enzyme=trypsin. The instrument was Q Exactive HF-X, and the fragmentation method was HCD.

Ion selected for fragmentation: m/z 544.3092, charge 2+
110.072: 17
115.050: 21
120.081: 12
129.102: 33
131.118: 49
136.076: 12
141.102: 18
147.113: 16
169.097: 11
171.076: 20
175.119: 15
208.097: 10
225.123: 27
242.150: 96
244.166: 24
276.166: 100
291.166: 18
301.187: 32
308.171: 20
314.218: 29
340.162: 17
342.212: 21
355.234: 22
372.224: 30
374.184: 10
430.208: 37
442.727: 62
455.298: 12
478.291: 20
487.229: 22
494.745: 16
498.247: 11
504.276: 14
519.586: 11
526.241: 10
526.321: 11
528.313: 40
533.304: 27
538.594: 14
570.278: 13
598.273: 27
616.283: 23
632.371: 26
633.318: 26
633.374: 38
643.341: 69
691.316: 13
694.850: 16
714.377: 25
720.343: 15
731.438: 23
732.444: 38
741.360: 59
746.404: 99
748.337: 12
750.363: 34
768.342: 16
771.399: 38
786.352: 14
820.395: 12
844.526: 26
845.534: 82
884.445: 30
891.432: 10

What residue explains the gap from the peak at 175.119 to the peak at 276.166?
That is a gap of 101.047, so it matches threonine (T) (residue mass 101.048).

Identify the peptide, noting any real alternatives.
K[GG]VLELDTR 0.99

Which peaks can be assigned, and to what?
276.166 is y2, 746.404 is y6, 314.218 is a2, 633.318 is y5, 342.212 is b2, 175.119 is y1, 504.276 is y4, 455.298 is b3

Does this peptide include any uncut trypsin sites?
No site was missed.